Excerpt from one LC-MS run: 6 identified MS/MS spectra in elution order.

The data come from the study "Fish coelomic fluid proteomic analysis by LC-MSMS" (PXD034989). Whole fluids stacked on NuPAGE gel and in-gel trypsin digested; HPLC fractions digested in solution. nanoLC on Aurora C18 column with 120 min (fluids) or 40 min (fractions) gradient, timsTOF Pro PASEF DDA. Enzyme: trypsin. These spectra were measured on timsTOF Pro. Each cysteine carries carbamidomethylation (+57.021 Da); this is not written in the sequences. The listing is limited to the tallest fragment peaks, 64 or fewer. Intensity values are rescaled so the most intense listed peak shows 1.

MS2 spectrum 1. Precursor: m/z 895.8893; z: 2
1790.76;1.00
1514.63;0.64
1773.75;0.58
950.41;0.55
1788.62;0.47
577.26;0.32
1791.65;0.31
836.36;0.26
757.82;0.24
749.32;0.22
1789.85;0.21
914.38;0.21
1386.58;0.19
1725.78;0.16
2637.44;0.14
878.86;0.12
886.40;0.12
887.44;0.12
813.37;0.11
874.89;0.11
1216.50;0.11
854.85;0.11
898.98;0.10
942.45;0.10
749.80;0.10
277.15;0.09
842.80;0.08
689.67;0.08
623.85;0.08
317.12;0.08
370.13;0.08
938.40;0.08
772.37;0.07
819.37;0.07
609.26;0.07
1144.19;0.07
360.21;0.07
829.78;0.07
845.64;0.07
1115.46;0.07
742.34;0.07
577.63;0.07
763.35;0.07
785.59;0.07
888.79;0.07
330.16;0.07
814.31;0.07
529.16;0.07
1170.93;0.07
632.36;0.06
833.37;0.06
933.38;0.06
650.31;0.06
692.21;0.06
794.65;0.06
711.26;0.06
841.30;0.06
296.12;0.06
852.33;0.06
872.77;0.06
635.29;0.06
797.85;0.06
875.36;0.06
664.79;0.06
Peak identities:
277.15  b2+
577.26  b5+
635.29  y5+
749.32  y6+
757.82  y13++
772.37  y7-CH4SO+
836.36  y7+
933.38  y8-NH3+
938.40  b8-NH3+
950.41  y8+
1386.58  y12+
1514.63  y13+
1790.76  p+
Peptide call: YLQGDTYNSNM[Oxidation]QANR - 99%
Mods: oxidation on M11
Molecular formula: C73H111N23O28S
Intensity explained: 41%
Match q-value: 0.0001

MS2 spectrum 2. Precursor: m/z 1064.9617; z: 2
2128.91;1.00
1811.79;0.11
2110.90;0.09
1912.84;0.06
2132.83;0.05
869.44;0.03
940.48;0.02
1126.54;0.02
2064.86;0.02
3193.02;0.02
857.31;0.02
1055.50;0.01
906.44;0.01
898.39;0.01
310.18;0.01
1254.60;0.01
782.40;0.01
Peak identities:
310.18  y2+
782.40  y7+
857.31  b8-H2O+
869.44  y8+
940.48  y9+
1055.50  y10+
1126.54  y11+
1254.60  y12+
1811.79  y17+
1912.84  y18+
2128.91  p+
Peptide call: ESTPEEDSQADASNSASLYK - 90%
Mods: none
Molecular formula: C86H133N23O40
Intensity explained: 87%
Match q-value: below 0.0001

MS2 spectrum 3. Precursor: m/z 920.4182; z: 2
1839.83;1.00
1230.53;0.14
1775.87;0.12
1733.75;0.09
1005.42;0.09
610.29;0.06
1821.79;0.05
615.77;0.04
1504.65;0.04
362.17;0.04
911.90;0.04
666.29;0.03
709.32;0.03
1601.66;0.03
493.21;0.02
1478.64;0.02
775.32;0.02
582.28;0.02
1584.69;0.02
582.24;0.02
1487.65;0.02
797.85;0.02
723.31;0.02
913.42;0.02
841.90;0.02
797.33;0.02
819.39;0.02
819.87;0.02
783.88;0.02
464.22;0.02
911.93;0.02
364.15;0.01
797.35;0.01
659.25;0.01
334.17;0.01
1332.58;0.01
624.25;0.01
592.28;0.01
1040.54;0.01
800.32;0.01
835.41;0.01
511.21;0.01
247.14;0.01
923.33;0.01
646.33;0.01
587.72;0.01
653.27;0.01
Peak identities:
247.14  b2+
334.17  a3+
362.17  b3+
364.15  internal DFT
592.28  b5-H2O+
610.29  b5+
615.77  y10++
666.29  y11++
797.35  y13++
797.85  y13++ M+1
835.41  b7+
911.90  p-NH3++
1005.42  y8+
1230.53  y10+
1478.64  y12+
1487.65  b13-H2O+
Peptide call: FVDFTPQPGEHYSCR - 90%
Mods: only the fixed ones
Molecular formula: C82H114N22O25S
Intensity explained: 25%
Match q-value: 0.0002

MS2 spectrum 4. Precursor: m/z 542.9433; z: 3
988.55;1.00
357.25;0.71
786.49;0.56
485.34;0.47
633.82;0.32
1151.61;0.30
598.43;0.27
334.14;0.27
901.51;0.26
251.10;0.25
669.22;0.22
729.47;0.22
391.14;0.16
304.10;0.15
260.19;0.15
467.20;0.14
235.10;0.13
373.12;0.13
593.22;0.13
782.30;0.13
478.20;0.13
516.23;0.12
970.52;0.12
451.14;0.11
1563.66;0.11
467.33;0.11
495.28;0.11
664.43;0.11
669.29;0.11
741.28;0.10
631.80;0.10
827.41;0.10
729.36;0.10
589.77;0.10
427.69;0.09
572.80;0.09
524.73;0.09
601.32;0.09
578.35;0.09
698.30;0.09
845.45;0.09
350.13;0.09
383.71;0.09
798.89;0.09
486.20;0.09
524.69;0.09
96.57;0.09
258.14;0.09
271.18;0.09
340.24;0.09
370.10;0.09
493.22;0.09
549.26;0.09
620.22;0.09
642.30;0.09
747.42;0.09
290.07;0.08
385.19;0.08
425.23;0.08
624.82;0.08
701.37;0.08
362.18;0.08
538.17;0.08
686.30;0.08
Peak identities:
260.19  y2+
334.14  internal AFD
357.25  y3+
485.34  y4+
598.43  y5+
624.82  y11-H2O++
633.82  y11++
729.47  y6+
786.49  y7+
901.51  y8+
970.52  y9-H2O+
988.55  y9+
1151.61  y10+
Peptide call: AAAFDYSDGMIKPLK - 99%
Mods: none
Molecular formula: C74H115N17O22S
Intensity explained: 47%
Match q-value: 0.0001

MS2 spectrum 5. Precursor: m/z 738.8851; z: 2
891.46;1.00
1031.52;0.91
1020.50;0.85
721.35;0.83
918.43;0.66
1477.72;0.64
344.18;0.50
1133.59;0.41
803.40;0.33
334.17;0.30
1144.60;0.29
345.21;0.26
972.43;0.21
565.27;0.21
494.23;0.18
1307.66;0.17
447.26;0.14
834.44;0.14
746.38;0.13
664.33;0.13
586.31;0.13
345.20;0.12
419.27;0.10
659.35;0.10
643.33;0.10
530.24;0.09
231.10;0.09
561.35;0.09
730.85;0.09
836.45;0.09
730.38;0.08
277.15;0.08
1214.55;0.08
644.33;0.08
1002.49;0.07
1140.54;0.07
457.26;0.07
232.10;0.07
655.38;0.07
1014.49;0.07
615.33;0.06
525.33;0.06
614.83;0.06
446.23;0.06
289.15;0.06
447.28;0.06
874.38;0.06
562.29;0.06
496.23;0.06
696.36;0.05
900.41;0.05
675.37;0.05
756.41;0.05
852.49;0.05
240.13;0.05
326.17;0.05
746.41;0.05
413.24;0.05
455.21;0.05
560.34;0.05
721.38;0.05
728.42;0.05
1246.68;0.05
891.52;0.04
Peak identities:
231.10  b2+
326.17  b3-H2O+
344.18  b3+
413.24  internal LLEG
446.23  y9++
457.26  b4+
494.23  y4+
565.27  y5+
586.31  b5+
614.83  y12-H2O++
615.33  y12-NH3++
643.33  b6+
664.33  y6+
721.35  y7+
728.42  a7+
730.38  p-NH3++
756.41  b7+
834.44  y8+
891.46  y9+
1002.49  y10-H2O+
1020.50  y10+
1133.59  y11+
1246.68  y12+
Peptide call: TELLEGIGVASMEK - 99%
Mods: none
Molecular formula: C63H109N15O23S
Intensity explained: 46%
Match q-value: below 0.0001
Probable co-eluting peptide: AVYLLDGSQWPTK, 2+, precursor 739.39. Ions: y3+ 345.21, b4+ 447.26, b5+ 560.34, y5+ 659.35, b6+ 675.37, y6+ 746.38, y7+ 803.40, y8+ 918.43, y9+ 1031.52, y10+ 1144.60, y11+ 1307.66

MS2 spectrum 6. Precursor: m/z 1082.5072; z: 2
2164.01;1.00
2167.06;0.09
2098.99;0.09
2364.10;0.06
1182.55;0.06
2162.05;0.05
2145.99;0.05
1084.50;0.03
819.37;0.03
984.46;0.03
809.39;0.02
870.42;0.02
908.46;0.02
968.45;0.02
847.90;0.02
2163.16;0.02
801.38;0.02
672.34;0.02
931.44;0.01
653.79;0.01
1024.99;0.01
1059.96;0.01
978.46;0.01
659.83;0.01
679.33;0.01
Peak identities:
672.34  y5+
801.38  b8-H2O+
809.39  y6+
819.37  b14-H2O++
968.45  y16++
1024.99  y17++
1182.55  y9+
2164.01  p+
Peptide call: DITLM[Oxidation]ASAYPEFHYQSFK - 90%
Mods: oxidation on M5
Molecular formula: C100H142N22O30S
Intensity explained: 68%
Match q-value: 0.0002